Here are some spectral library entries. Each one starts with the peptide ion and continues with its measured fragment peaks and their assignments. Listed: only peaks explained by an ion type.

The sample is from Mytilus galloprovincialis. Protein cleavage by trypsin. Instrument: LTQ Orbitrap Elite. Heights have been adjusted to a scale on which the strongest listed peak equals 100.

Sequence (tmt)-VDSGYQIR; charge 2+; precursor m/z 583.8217
* 723.381 -> 100 (y6)
* 230.171 -> 57 (whole tag)
* 588.320 -> 46 (b4)
* 136.076 -> 39 (immonium Y)
* 175.119 -> 38 (y1)
* 751.383 -> 35 (b5)
* 838.408 -> 34 (y7)
* 879.440 -> 29 (b6)
* 444.265 -> 15 (b2)
* 158.092 -> 13 (y1-NH3)
* 101.071 -> 11 (immonium Q)
* 271.176 -> 8 (y2-NH3)
* 531.295 -> 7 (b3)
* 301.243 -> 6 (a1)
* 112.087 -> 6 (immonium R-NH3)
* 503.306 -> 5 (a3)
* 329.239 -> 4 (b1)
Estimated probability: 0.99

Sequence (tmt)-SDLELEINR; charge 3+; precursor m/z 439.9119
* 432.229 -> 100 (b2)
* 674.355 -> 49 (b4)
* 545.313 -> 42 (b3)
* 531.289 -> 39 (y4)
* 644.373 -> 29 (y5)
* 102.055 -> 25 (immonium E)
* 646.362 -> 21 (a4)
* 402.246 -> 19 (y3)
* 272.135 -> 14 (y2-NH3)
* 175.119 -> 13 (y1)
* 215.139 -> 8 (LE-CO internal)
* 289.162 -> 8 (y2)
* 517.318 -> 8 (a3)
* 513.278 -> 7 (y4-H2O)
* 243.134 -> 7 (LE internal)
* 755.404 -> 5 (y6-H2O)
* 317.203 -> 5 (b1)
* 230.170 -> 3 (whole tag)
* 916.483 -> 3 (b6)
* 158.093 -> 3 (y1-NH3)
* 787.440 -> 2 (b5)
* 225.124 -> 2 (LE-H2O internal)
* 228.134 -> 2 (IN internal)
Estimated probability: 0.99

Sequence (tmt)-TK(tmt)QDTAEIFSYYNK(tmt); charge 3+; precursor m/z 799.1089
* 230.170 -> 100 (whole tag)
* 903.478 -> 98 (y5)
* 653.383 -> 95 (y3)
* 1050.548 -> 82 (y6)
* 1232.692 -> 75 (b7)
* 490.319 -> 60 (y2)
* 376.276 -> 41 (y1)
* 136.076 -> 38 (immonium Y)
* 816.449 -> 37 (y4)
* 931.565 -> 31 (b4)
* 120.081 -> 25 (immonium F)
* 1103.645 -> 20 (b6)
* 616.850 -> 19 (b7^2)
* 1345.766 -> 19 (b8)
* 1163.634 -> 15 (y7)
* 1561.854 -> 14 (b10-H2O)
* 1075.654 -> 11 (a6)
* 1292.667 -> 8 (y8)
Estimated probability: 0.99

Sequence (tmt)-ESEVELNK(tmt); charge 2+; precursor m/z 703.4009
* 230.170 -> 100 (whole tag)
* 803.398 -> 40 (b5)
* 575.286 -> 36 (b3)
* 359.214 -> 24 (b1)
* 376.277 -> 20 (y1)
* 603.402 -> 20 (y3)
* 1047.586 -> 19 (y7)
* 490.320 -> 15 (y2)
* 775.405 -> 14 (a5)
* 674.360 -> 14 (b4)
* 331.219 -> 12 (a1)
* 732.444 -> 12 (y4)
* 446.245 -> 11 (b2)
* 831.509 -> 11 (y5)
* 916.483 -> 10 (b6)
* 1030.526 -> 10 (b7)
Estimated probability: 0.99

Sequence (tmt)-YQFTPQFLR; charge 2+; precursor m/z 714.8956
* 230.171 -> 100 (whole tag)
* 393.234 -> 44 (b1)
* 175.119 -> 41 (y1)
* 120.081 -> 26 (immonium F)
* 365.239 -> 25 (a1)
* 769.409 -> 25 (b4)
* 668.358 -> 24 (b3)
* 1036.550 -> 20 (y8)
* 660.382 -> 18 (y5)
* 994.516 -> 16 (b6)
* 521.293 -> 14 (b2)
* 643.357 -> 13 (y5-NH3)
* 761.436 -> 12 (y6)
* 908.495 -> 11 (y7)
* 136.076 -> 10 (immonium Y)
* 640.367 -> 8 (a3)
Estimated probability: 0.99

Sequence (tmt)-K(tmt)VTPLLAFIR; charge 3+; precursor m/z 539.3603
* 829.527 -> 100 (y7)
* 230.170 -> 63 (whole tag)
* 175.119 -> 53 (y1)
* 120.081 -> 38 (immonium F)
* 1029.645 -> 35 (y9)
* 619.393 -> 22 (y5)
* 271.176 -> 18 (y2-NH3)
* 732.476 -> 15 (y6)
* 506.307 -> 14 (y4)
* 930.578 -> 13 (y8)
* 158.092 -> 11 (y1-NH3)
* 395.265 -> 10 (PLLA internal)
* 587.426 -> 9 (b1)
* 112.087 -> 8 (immonium R-NH3)
* 686.496 -> 8 (b2)
* 324.229 -> 6 (PLL internal)
* 288.204 -> 6 (y2)
Estimated probability: 0.99